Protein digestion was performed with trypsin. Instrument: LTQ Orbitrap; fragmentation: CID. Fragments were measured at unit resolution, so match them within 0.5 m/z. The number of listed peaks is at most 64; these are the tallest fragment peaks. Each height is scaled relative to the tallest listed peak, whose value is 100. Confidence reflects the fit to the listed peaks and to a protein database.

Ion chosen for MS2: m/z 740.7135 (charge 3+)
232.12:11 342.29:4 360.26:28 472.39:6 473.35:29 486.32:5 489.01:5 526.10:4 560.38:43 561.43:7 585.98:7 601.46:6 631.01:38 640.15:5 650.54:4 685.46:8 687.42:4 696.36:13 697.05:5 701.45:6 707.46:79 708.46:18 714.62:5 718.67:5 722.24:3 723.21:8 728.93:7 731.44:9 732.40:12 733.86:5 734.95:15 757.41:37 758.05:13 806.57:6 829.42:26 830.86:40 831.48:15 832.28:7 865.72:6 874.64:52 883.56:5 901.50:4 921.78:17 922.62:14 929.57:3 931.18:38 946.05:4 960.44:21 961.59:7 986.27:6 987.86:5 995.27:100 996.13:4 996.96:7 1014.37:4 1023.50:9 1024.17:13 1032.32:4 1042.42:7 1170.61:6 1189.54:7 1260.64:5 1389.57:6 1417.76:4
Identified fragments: 232.12 -> y2+; 360.26 -> y3+; 473.35 -> y4+; 560.38 -> y5+; 707.46 -> y6+; 806.57 -> y7+; 526.10 -> y9++; 1260.64 -> y11+; 631.01 -> y11++; 696.36 -> y12++; 472.39 -> b4+; 829.42 -> b7+; 960.44 -> b8+; 1170.61 -> b10+; 585.98 -> b10++; 650.54 -> b11++; 757.41 -> b13++; 830.86 -> b14++; 874.64 -> b15++; 931.18 -> b16++; 995.27 -> b17++; 1023.50 -> b18++; 342.29 -> y3-H2O+; 734.95 -> precursor-H2O+++; 561.43 -> y5+ 13C; 708.46 -> y6+ 13C; 961.59 -> b8+ 13C
Rank 1: DIDKPFIMPIEDVFSIQGR
Confidence: 0.99
Formula: C101H158N24O30S; Theoretical neutral mass: 2219.1296 Da; Precursor error: -4.9 ppm; Explained intensity: 72%; Backbone bonds with an ion: 12 of 18; Order taken from the database: D1-K4, P5-I7, P9-I10